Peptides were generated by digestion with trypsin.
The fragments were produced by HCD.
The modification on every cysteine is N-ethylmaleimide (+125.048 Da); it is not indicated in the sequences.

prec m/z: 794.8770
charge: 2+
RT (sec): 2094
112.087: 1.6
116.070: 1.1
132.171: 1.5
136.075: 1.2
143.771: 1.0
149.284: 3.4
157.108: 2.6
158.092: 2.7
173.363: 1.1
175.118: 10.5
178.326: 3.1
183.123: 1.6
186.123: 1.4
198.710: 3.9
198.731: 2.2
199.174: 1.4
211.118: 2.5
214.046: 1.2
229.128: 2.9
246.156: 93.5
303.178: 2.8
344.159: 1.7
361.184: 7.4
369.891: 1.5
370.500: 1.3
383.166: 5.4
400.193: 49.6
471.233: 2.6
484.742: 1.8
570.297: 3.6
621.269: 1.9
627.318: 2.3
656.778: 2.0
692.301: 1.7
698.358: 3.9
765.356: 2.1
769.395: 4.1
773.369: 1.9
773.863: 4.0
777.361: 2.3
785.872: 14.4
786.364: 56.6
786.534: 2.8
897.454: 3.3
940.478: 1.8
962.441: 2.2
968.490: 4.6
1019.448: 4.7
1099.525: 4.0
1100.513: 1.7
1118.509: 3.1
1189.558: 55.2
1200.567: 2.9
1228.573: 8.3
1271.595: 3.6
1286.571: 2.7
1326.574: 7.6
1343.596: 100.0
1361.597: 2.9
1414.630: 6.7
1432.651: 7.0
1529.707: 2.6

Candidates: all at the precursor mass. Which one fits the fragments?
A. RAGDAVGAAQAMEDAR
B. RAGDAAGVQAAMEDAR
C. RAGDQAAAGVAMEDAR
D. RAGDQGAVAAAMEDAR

Pick A, RAGDAVGAAQAMEDAR.

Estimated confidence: confident
Explained peaks: b14 at 1343.596, y2 at 246.156, precursor-NH3++ at 786.364, y12 at 1189.558, b4 at 400.193, precursor-H2O++ at 785.872, y1 at 175.118, b13 at 1228.573, b14-NH3 at 1326.574, y3 at 361.184, y15 at 1432.651, b15 at 1414.630, b4-NH3 at 383.166, y10 at 1019.448, b11 at 968.490, b9 at 769.395, b12 at 1099.525, b8 at 698.358, b6 at 570.297, b10 at 897.454, y11 at 1118.509, y14 at 1361.597, y2-NH3 at 229.128, y1-NH3 at 158.092, y13-H2O at 1286.571, y1-H2O at 157.108, b5 at 471.233, b2-NH3 at 211.118, b7 at 627.318, y9 at 962.441, y5 at 621.269, b11++ at 484.742, y6 at 692.301, y11-H2O at 1100.513, y3-NH3 at 344.159, R-NH3 immonium at 112.087